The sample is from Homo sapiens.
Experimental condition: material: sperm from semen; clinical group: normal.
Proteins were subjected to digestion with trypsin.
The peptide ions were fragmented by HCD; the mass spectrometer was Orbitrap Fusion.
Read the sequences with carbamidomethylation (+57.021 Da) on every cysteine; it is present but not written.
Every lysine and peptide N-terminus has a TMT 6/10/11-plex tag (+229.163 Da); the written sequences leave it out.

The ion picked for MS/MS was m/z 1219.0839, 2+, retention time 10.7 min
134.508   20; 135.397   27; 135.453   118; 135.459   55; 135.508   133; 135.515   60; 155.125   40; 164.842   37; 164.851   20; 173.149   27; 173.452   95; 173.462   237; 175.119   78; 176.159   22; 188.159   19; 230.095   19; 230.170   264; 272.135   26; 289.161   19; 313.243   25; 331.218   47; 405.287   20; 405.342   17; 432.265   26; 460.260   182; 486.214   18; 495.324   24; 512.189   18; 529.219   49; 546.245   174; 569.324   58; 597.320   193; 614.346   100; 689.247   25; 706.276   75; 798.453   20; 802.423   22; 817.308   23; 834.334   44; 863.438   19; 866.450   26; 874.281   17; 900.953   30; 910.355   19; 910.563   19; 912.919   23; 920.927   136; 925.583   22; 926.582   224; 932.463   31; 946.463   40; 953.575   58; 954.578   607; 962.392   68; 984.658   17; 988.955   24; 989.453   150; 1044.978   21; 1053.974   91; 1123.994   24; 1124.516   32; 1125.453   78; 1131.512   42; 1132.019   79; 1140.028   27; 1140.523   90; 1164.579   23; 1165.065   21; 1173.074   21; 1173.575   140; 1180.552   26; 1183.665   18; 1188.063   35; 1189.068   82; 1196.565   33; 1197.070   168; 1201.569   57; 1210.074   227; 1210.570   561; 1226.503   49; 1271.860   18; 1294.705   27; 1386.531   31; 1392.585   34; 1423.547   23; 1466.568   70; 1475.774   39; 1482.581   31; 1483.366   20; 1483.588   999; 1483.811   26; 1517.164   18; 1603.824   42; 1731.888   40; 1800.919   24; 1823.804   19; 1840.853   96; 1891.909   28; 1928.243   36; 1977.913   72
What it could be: {"TEHKPCTYQQCPCNR": "99%"}
Chemical formula: C95[13C]8H163N29[15N]2O31S3 | Monoisotopic mass: 2436.1502 Da | Mass error: +1.2 ppm | Share of listed intensity explained: 67% | Backbone bonds with an ion: 13 of 14 | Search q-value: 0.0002 | Source protein: Protein MENT (MENT, Q9BUN1) | Position in protein: 243-257 | Species: Homo sapiens | Measured neutral mass: 2436.153 Da | Stretches of unproven order: P12-C13
Peaks accounted for:
ion	m/z
y1	175.119
y2	289.161
y4	546.245
y5	706.276
y6	834.334
y7	962.392
y8	1125.453
y9	1226.503
y10	1386.531
y11	1483.588
y12	1840.853
y12²⁺	920.927
y13	1977.913
y13²⁺	989.453
y14²⁺	1053.974
b1	331.218
b2	460.260
b3	597.320
b4	954.578
b8	1475.774
b9	1603.824
b9²⁺	802.423
b10	1731.888
b10²⁺	866.450
b11	1891.909
b11²⁺	946.463
b14²⁺	1132.019
y2-NH3	272.135
y4-NH3	529.219
y5-NH3	689.247
y6-NH3	817.308
y11-NH3	1466.568
y12-NH3	1823.804
y14-H2O²⁺	1044.978
b7-H2O	1294.705
a2	432.265
a3	569.324
a4	926.582
parent-H2O²⁺	1210.074
parent-NH3²⁺	1210.570
HK internal	495.324
cleaved tag	230.170